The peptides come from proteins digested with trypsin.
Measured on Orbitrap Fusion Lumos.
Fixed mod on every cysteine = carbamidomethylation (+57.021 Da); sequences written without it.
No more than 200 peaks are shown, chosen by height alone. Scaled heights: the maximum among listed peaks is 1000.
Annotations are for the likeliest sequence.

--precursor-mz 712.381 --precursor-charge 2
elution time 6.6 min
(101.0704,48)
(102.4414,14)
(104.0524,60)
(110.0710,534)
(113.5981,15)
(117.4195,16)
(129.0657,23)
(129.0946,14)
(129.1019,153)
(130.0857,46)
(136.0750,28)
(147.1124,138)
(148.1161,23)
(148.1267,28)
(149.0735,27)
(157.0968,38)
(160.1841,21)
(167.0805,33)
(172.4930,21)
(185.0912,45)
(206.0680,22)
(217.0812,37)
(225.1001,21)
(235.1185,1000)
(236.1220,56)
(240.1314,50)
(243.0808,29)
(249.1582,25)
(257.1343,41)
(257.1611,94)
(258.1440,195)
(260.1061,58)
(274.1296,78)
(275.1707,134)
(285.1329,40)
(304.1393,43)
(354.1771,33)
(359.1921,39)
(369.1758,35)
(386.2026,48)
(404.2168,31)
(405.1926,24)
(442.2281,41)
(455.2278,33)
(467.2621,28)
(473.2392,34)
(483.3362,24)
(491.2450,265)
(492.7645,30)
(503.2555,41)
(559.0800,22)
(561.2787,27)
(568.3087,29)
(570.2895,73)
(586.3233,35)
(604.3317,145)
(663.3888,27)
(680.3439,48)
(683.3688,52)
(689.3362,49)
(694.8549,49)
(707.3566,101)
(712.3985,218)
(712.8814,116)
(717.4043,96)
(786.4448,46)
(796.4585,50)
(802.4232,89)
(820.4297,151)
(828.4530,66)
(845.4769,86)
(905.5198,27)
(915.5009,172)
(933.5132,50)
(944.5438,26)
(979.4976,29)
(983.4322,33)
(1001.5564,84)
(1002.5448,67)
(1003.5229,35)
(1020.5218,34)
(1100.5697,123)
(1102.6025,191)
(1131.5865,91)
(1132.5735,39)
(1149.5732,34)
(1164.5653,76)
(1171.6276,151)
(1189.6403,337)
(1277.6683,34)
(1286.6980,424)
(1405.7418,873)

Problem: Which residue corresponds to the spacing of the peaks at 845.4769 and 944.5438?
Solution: It works out to 99.0669, which fits valine (V) (residue mass 99.0684).

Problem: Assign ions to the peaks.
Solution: y1 147.11, y2 275.17, y3 404.22, y4 491.25, y5 604.33, y6 717.40, y7 845.48, y8 944.54, y9 1001.56, y10 1102.60, y11 1189.64, y12 1286.70, b2 235.12, b7 707.36, b7++ 354.18, b8 820.43, b9 933.51, b9++ 467.26, b11 1149.57, b12 1277.67, y1-H2O 129.10, y1-NH3 130.09, y2-H2O 257.16, y2-NH3 258.14, y3-H2O 386.20, y4-H2O 473.24, y5-H2O 586.32, y7-NH3 828.45, y9-NH3++ 492.76, y11-H2O 1171.63, b3-H2O 304.14, b4-H2O 405.19, b6-H2O 561.28, b7-H2O 689.34, b8-H2O 802.42, b9-H2O 915.50, b10-H2O 1002.54, b10-NH3 1003.52, b11-H2O 1131.59, b11-NH3 1132.57, a9 905.52, internal GV 157.10, internal PS-H2O 167.08, internal PS 185.09, internal SE 217.08, internal PSTGV 442.23, internal PSTGVQ 570.29, immonium Q 101.07, immonium H 110.07, y1 iso1 148.12, b2 iso1 236.12

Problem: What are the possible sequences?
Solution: HPSTGVQLLSEQK [very high]

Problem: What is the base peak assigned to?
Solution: The signal at m/z 235.1185 corresponds to b2, namely the first 2 residues (HP), charge 1+.

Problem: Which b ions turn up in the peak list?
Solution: b2, b7, b8, b9, b11 and b12.